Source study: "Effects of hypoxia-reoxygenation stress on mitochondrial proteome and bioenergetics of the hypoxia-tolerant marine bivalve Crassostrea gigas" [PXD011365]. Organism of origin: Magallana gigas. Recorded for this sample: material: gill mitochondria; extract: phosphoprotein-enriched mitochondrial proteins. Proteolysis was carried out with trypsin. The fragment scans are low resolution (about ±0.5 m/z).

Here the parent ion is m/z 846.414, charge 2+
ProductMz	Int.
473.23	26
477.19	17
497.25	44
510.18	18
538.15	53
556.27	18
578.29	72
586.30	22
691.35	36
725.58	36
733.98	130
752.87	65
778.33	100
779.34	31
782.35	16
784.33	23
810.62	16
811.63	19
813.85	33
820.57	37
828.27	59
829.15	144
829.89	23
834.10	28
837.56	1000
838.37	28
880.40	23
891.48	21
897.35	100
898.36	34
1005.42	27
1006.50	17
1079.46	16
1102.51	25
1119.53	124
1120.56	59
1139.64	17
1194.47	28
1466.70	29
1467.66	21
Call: QPPSYNNLSLTNSEK
Match probability: 99%
PTMs: none
Elemental formula: C72H114N20O27
Monoisotopic mass: 1690.8162 Da
Explained intensity: 72%
Observed mass: 1690.813 Da
Peak annotations:
y4	477.19
b5-NH3	556.27
y5	578.29
y6	691.35
y13++	733.98
y7	778.33
y7 isotope	779.34
b7-NH3	784.33
prec-H2O++	837.56
y8	891.48
b8-NH3	897.35
b8-NH3 isotope	898.36
y9	1005.42
y9 isotope	1006.50
y10-NH3	1102.51
y10	1119.53
y10 isotope	1120.56
y13	1466.70
y13 isotope	1467.66